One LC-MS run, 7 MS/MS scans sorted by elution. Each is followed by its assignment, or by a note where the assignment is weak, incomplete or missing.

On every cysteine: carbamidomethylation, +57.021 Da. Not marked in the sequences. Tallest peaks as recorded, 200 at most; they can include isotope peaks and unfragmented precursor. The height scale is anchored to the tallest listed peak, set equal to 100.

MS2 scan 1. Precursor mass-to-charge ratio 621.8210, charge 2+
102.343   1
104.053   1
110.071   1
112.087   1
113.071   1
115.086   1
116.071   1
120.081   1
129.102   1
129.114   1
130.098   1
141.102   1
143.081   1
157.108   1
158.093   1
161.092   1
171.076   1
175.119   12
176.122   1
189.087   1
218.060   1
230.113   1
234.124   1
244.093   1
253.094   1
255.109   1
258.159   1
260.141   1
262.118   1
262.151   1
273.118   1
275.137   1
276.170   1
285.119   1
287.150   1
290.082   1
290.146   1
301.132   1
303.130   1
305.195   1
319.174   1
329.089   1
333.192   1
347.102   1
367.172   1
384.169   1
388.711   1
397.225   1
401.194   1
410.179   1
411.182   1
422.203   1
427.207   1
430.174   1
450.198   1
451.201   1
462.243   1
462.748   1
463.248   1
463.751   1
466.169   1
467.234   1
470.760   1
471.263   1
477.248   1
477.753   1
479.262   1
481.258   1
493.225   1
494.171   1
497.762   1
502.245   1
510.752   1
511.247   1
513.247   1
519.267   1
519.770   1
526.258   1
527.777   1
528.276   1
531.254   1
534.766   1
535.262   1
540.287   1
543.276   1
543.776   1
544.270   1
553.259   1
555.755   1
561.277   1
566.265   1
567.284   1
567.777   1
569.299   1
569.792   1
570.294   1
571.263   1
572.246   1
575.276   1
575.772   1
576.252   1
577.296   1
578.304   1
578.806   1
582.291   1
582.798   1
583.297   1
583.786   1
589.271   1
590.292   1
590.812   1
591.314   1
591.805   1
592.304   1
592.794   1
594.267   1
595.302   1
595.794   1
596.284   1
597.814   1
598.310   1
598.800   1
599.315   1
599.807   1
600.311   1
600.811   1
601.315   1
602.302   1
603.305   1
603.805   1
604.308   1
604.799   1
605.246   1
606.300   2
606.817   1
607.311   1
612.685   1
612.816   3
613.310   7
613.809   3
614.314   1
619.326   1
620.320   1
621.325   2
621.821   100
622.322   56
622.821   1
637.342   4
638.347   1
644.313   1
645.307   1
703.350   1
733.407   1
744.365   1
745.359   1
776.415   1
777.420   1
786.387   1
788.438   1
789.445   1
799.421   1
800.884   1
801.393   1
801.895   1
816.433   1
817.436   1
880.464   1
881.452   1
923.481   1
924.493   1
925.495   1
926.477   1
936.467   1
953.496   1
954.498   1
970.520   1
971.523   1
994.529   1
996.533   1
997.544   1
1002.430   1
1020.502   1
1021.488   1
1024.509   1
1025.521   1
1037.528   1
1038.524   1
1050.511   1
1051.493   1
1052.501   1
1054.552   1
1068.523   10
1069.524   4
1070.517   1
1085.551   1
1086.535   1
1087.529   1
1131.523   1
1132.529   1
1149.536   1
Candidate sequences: no peptide assigned

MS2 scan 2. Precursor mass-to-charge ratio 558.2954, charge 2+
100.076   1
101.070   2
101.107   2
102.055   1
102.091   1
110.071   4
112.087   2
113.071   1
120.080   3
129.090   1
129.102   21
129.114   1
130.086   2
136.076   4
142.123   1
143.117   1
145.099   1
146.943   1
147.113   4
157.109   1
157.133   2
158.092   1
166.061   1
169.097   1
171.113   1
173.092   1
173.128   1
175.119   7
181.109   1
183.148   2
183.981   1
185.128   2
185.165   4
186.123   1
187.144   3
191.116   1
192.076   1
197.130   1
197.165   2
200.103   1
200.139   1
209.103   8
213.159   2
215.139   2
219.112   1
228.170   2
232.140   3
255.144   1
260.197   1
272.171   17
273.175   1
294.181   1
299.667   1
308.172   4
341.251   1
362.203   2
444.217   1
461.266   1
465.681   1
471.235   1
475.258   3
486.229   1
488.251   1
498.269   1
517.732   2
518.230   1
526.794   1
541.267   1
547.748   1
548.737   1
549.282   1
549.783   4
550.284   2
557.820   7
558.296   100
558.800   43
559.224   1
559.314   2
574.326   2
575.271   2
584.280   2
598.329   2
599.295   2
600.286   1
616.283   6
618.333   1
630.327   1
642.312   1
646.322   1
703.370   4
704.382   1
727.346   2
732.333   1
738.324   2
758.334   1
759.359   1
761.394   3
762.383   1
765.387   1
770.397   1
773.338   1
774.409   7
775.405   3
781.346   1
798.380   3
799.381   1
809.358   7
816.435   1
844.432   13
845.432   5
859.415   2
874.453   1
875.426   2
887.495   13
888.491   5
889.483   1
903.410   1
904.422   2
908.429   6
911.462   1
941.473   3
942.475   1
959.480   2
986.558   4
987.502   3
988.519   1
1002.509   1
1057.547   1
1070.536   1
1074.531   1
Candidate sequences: unidentified
Several fragments fit a peptide of similar m/z: RAENQAGAIYHVASGK (3+), giving y1 147.113, y4 362.203, y6 598.329, b7 727.346, y7 761.394, b8 798.380, b10 1074.531

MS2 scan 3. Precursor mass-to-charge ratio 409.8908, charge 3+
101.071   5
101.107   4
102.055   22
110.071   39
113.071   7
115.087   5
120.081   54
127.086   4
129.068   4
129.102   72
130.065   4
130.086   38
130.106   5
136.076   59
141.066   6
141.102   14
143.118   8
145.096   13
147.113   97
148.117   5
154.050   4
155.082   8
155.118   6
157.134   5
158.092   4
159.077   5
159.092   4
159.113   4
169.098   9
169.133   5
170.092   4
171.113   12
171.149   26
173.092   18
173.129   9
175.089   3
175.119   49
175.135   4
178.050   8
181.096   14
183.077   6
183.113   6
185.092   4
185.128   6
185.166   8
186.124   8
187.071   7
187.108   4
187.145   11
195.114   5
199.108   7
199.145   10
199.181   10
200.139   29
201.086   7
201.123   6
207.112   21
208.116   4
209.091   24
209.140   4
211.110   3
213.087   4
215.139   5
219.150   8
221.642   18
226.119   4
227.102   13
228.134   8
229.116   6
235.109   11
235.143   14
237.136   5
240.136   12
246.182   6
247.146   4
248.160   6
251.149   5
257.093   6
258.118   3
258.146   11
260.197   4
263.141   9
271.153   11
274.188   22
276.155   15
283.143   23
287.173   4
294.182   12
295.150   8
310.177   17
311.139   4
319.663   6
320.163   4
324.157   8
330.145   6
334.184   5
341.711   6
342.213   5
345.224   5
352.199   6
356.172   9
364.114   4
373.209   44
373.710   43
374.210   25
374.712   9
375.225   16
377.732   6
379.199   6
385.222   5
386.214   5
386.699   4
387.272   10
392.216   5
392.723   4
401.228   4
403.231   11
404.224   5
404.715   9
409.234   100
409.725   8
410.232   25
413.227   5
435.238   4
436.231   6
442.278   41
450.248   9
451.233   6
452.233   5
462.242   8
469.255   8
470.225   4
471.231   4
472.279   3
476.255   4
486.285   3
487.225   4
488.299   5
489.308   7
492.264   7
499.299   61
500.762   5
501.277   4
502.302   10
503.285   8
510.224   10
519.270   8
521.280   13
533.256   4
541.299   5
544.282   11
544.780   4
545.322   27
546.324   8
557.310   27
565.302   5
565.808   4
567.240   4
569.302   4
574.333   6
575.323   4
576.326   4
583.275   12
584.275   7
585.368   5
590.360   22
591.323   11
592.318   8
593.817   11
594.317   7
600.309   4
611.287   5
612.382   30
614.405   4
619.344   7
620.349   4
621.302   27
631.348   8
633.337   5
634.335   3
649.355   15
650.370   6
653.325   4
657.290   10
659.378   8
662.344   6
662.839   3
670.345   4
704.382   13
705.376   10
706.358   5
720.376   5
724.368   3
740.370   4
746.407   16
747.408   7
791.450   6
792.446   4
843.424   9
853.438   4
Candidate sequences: unassigned

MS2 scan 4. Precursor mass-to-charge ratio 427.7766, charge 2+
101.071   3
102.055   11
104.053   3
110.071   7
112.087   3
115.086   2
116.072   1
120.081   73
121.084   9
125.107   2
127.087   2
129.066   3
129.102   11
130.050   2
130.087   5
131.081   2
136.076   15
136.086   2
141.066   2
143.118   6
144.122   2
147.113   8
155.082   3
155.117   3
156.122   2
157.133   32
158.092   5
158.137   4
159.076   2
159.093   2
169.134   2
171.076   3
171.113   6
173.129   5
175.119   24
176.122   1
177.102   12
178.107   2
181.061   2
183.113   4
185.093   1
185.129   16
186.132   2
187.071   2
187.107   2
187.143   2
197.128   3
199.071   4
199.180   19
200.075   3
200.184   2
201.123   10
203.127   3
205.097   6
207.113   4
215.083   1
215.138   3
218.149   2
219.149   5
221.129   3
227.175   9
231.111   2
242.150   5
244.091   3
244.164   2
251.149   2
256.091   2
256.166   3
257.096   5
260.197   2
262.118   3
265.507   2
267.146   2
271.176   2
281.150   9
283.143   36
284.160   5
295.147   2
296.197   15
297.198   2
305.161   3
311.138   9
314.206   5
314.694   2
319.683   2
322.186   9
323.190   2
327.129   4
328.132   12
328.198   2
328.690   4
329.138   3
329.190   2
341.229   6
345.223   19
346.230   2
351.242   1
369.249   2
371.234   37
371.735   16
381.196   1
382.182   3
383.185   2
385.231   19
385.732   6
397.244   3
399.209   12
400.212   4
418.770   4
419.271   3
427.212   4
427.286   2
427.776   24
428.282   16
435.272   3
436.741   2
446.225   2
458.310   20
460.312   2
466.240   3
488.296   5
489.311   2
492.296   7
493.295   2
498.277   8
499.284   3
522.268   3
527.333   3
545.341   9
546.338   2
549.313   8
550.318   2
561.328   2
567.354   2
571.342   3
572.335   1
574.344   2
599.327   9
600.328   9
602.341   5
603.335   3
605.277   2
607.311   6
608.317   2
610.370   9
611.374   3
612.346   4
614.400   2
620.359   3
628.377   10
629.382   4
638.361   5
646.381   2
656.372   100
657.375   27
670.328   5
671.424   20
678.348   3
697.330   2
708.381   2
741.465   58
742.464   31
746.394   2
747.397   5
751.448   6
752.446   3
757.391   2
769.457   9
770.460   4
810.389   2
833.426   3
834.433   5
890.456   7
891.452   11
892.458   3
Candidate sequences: not identified
Several fragments fit a peptide of similar m/z: LAGFGSFTVSHR (3+), giving y1 175.119, b2 185.129, b3 242.150, y3 399.209, y4 498.277, y5 599.327, y6 746.394, y7 833.426

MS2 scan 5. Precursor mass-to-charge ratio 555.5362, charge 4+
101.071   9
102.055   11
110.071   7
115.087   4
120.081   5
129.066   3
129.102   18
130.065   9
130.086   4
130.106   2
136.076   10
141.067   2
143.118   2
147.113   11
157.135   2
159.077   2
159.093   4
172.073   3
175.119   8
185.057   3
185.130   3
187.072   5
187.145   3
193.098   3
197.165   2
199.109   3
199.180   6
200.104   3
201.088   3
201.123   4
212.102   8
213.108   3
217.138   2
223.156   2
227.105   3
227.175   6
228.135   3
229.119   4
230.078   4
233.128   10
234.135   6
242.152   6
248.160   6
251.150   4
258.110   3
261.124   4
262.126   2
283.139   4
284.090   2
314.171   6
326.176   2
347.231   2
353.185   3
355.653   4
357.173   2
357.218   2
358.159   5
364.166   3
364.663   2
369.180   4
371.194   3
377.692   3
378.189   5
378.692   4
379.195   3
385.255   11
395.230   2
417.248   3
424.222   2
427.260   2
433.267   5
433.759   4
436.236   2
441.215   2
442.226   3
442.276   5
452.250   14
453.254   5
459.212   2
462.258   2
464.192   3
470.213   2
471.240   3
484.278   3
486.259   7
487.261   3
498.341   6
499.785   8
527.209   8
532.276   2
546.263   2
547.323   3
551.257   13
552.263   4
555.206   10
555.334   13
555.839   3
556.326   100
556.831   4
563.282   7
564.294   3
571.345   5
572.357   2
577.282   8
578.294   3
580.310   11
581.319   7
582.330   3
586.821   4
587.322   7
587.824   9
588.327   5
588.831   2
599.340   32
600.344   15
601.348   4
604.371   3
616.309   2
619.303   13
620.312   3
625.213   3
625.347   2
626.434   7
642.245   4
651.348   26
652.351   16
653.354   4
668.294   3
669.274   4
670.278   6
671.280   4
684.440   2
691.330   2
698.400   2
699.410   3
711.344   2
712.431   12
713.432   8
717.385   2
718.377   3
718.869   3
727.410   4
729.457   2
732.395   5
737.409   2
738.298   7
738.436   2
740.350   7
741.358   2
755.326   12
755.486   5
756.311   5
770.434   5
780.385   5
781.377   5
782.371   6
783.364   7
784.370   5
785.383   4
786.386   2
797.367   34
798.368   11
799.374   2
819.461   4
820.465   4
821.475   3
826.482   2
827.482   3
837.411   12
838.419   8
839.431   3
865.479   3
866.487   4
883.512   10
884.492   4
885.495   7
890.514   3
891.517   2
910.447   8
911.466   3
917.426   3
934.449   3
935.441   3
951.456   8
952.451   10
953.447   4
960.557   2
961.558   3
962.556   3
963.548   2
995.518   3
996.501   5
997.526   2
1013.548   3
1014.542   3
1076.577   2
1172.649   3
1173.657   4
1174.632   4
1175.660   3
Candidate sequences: unassigned
Several fragments fit a peptide of similar m/z: KLDEILNGEAQGFTK (3+), giving y1 147.113, y2 248.160, y3 395.230, y4 452.250, b4 486.259, y5 580.310, b5 599.340, y6 651.348, y7 780.385, y8 837.411, y9 951.456

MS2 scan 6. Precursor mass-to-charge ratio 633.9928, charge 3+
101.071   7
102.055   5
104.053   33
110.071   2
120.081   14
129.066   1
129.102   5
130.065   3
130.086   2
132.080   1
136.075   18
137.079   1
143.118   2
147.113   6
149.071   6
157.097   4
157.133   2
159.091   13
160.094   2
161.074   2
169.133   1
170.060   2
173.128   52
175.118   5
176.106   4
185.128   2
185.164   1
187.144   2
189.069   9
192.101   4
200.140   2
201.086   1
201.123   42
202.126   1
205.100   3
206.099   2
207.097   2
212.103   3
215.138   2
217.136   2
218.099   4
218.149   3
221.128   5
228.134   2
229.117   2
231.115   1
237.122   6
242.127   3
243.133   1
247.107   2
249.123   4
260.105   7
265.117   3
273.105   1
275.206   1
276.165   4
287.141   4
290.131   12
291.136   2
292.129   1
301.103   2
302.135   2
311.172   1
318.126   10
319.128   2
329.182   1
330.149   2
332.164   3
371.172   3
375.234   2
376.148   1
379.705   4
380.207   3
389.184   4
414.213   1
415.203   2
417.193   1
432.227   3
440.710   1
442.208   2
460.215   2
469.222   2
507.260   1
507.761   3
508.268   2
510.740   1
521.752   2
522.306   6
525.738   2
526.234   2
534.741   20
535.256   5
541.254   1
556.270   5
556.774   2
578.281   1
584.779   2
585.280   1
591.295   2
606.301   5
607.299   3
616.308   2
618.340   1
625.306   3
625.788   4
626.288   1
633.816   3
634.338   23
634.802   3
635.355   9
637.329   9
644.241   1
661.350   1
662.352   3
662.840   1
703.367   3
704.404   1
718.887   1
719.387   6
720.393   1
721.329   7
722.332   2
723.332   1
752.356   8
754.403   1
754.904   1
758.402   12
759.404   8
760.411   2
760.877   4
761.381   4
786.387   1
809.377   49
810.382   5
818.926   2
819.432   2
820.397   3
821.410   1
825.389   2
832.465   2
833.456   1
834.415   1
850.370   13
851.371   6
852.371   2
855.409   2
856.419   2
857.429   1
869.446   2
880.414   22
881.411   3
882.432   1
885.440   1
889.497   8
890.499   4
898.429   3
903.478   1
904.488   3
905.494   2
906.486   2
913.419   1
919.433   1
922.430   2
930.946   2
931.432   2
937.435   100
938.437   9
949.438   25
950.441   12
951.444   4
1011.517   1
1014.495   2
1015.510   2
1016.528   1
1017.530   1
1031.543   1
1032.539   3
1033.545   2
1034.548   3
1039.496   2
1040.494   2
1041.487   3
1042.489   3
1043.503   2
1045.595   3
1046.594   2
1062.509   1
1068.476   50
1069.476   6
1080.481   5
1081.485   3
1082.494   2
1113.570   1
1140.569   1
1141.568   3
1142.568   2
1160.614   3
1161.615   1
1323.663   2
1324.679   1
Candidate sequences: unknown
Several fragments fit a peptide of similar m/z: SLMGAGDDFVTR (2+), giving y1 175.118, b2 201.123, y2 276.165, b3 332.164, y3 375.234, b4 389.184, y4 522.306, y5 637.329, y6 752.356, y7 809.377, y8 880.414, y9 937.435, y10 1068.476

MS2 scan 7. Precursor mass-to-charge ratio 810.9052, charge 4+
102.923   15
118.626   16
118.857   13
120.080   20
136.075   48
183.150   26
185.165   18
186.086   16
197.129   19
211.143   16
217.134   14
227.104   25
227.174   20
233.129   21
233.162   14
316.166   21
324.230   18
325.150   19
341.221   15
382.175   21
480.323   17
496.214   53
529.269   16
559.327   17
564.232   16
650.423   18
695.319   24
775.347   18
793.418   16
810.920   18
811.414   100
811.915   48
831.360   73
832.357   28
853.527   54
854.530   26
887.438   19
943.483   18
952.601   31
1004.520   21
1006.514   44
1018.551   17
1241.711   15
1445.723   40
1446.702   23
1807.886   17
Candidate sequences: unidentified

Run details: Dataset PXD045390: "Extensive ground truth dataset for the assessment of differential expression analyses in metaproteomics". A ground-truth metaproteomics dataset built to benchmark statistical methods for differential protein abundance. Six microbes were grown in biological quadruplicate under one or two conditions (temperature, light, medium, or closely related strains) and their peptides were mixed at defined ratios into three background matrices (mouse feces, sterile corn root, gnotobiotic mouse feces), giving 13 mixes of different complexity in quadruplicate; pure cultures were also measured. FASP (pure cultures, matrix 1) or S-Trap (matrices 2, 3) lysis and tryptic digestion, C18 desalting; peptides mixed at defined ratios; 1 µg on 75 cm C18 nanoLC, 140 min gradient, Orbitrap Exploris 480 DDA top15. Proteins were digested with trypsin. Spectra were acquired by HCD fragmentation; the instrument was Orbitrap Exploris 480.